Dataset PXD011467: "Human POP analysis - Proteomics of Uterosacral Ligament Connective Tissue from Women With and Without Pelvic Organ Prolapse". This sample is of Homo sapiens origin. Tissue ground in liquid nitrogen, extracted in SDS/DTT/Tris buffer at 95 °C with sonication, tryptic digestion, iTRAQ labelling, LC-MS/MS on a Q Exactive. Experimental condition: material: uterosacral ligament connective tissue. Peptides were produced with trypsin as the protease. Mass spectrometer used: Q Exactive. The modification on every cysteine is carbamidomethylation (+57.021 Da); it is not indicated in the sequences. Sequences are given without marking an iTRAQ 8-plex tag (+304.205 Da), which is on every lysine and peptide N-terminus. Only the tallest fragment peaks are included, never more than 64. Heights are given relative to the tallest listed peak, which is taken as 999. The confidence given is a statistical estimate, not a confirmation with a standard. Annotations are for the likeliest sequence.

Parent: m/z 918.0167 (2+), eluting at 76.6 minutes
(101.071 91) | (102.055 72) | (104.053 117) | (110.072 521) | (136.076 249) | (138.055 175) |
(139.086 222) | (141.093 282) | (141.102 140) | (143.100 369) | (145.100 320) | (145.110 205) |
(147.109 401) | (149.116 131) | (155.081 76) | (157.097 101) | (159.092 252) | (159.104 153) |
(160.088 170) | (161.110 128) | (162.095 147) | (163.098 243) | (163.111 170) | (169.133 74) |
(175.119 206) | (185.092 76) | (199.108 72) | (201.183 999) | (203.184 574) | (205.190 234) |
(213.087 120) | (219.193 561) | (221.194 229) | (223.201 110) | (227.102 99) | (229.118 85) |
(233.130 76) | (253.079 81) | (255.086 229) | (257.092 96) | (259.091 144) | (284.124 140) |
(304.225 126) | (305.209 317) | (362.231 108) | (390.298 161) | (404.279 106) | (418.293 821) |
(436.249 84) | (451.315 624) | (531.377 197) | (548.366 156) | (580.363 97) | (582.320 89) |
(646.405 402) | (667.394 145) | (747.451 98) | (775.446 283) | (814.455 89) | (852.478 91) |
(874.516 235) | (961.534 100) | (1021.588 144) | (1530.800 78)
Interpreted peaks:
mz,ion
451.315,y1 +K
580.363,y2 +E
667.394,y3 +S
814.455,y4 +F
961.534,y5 +F
418.293,b1 +L
531.377,b2 +L
646.405,b3 +D
775.446,b4 +E
874.516,b5 +V
1021.588,b6 +F
390.298,a1
747.451,a4
102.055,imm E
305.209,whole tag
Rank 1: LLDEVFFSEK
How sure: 0.99
Other contenders: none
Chemical formula: C72[13C]14H135N17[15N]2O24
Mass error: -8.1 ppm
Share of listed intensity explained: 28%
Cleavages seen: 9 of 9
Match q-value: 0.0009
Organism: Homo sapiens
Precursor neutral mass: 1834.019 Da